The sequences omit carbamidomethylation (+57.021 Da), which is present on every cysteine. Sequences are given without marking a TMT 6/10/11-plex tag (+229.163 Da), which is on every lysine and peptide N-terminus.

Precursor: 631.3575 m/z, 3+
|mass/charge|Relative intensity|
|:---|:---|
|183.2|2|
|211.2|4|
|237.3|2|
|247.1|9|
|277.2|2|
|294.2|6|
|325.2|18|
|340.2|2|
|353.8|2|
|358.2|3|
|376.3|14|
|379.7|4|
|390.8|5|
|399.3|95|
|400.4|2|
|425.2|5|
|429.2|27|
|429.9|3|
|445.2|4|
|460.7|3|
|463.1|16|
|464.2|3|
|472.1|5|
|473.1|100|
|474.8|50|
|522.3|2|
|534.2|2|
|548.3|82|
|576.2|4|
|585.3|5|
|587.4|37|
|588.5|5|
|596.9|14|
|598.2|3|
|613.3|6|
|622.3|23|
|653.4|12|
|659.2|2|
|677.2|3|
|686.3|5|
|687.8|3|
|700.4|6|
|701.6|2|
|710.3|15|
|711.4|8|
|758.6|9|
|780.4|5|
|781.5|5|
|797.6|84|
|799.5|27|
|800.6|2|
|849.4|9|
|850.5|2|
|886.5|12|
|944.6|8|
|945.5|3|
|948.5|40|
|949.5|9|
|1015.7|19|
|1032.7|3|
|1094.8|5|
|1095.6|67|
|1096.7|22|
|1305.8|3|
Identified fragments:
m/z 376.3: y1 +K
m/z 237.3: y2(2+) +P
m/z 587.4: y3 +N
m/z 294.2: y3(2+)
m/z 700.4: y4 +I
m/z 797.6: y5 +P
m/z 399.3: y5(2+)
m/z 944.6: y6 +F
m/z 522.3: y7(2+) +V
m/z 849.4: b6
m/z 425.2: b6(2+)
m/z 948.5: b7 +V
m/z 474.8: b7(2+)
m/z 1095.6: b8 +F
m/z 548.3: b8(2+)
m/z 596.9: b9(2+) +P
m/z 1305.8: b10 +I
m/z 653.4: b10(2+)
m/z 710.3: b11(2+) +N
m/z 358.2: y1-H2O
m/z 473.1: y2 or y6(2+)
m/z 588.5: y3 isotope
m/z 850.5: b6 isotope
m/z 945.5: y6 isotope
m/z 949.5: b7 isotope
m/z 1096.7: b8 isotope
Ranking:
1. TPFGGCVFPINPK (confident)
Elemental formula: C83[13C]8H140N18[15N]2O21S; Matched intensity: 72%; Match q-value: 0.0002; Protein match: Acetyl-CoA synthetase (PAPYR_1269, A0ABQ8UX06); Protein positions: 169-181; Observed mass: 1891.051 Da

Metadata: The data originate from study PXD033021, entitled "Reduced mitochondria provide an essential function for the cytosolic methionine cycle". Sampled organism(s): Paratrimastix pyriformis. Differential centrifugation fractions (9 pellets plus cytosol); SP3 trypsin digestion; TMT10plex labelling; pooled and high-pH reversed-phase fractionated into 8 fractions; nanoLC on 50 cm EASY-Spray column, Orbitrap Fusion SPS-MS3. Sample conditions: material: cells; tmt channels: differential centrifugation subcellular fractions (LOPIT). The proteins were cleaved with trypsin. Spectra were recorded on Orbitrap Fusion using CID fragmentation. Fragments were measured at unit resolution, so match them within 0.5 m/z.